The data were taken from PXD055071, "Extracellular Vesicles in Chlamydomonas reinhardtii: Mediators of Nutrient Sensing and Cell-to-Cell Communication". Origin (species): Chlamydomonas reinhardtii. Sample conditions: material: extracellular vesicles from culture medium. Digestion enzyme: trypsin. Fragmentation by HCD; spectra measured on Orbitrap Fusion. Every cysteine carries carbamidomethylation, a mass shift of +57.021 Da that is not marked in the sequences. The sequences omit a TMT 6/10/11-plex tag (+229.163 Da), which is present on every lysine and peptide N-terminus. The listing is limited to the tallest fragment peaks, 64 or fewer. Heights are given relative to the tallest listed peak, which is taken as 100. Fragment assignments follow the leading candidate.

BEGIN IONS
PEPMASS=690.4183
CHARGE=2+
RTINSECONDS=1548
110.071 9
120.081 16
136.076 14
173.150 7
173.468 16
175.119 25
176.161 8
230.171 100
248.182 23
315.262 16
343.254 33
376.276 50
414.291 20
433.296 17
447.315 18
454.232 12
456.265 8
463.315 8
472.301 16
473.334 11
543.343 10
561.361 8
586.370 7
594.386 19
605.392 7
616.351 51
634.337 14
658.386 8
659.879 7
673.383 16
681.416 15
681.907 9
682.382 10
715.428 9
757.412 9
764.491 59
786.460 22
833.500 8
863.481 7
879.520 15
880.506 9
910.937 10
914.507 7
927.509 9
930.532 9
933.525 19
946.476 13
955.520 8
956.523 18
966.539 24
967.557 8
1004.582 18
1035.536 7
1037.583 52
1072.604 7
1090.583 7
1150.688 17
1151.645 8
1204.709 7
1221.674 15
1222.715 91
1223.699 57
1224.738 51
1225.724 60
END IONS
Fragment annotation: 120.081 [Imm-F]; 230.171 [intact tag]; 315.262 [a1]; 343.254 [b1]; 376.276 [y1]; 414.291 [b2]; 447.315 [y2]; 473.334 [a3]; 594.386 [y3]; 616.351 [b4]; 673.383 [b5]; 681.416 [prec-H2O 2+]; 681.907 [prec-NH3 2+]; 764.491 [y5]; 786.460 [b6]; 879.520 [y6]; 933.525 [b7]; 966.539 [y7]; 1037.583 [y8]
Best hit: IASDGLFAK
Probability: 0.99
Calculated monoisotopic mass: 1378.8226 Da | Intensity explained: 44% | Backbone bonds with an ion: 8 of 8 | Organism: Chlamydomonas reinhardtii | Precursor neutral mass: 1378.822 Da